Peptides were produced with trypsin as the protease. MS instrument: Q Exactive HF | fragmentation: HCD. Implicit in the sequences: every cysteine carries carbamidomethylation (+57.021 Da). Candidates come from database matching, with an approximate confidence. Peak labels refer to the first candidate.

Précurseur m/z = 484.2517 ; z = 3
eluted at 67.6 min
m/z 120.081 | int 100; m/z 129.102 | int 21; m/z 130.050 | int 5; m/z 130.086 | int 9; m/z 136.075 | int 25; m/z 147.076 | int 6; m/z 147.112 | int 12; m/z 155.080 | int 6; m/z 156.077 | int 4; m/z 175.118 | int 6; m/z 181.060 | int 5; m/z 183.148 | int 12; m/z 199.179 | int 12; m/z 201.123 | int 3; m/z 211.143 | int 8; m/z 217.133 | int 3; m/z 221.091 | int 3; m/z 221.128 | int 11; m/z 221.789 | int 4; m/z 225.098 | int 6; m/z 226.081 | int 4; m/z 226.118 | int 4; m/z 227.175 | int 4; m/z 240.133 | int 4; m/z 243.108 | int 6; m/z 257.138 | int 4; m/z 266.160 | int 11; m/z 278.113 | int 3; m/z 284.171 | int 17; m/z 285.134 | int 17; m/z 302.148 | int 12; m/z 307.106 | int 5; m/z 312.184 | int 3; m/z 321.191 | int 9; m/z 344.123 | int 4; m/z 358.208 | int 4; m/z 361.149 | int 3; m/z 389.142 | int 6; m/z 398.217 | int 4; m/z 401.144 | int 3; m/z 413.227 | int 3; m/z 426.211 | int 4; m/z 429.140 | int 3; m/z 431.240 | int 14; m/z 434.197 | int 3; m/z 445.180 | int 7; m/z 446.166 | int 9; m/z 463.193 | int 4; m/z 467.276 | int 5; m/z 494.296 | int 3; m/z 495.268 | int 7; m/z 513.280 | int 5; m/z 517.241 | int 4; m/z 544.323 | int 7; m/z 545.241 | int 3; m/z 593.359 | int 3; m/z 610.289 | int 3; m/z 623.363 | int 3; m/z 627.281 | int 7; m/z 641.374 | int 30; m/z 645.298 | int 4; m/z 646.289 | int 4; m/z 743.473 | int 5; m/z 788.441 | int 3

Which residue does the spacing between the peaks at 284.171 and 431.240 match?
The match is phenylalanine (F): gap 147.069, residue mass 147.068.

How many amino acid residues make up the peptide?
Peptide length = 12 residues.

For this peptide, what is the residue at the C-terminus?
Lysine [K].

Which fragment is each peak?
147.112 y1, 284.171 y2, 431.240 y3, 544.323 y4, 641.374 y5, 321.191 y5(2+), 788.441 y6, 243.108 b2, 463.193 b4, 129.102 y1-H2O, 130.086 y1-NH3, 266.160 y2-H2O, 413.227 y3-H2O, 225.098 b2-H2O, 226.081 b2-NH3, 389.142 b3-NH3, 445.180 b4-H2O, 446.166 b4-NH3, 645.298 b6-H2O, 646.289 b6-NH3, 183.148 internal PI-CO, 201.123 internal VT, 211.143 internal PI, 221.091 internal YG, 257.138 internal FH-CO, 278.113 internal NY, 285.134 internal FH, 398.217 internal IFH, 495.268 internal PIFH, 120.081 imm(F), 136.075 imm(Y)

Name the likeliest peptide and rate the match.
QNYGVTFPIFHK, probability 99%

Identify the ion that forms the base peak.
The m/z 120.081 peak is imm(F), meaning the immonium ion of phenylalanine.

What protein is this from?
Probable glutathione peroxidase 8 (Gpx8, Q9D7B7), residues 128 to 139.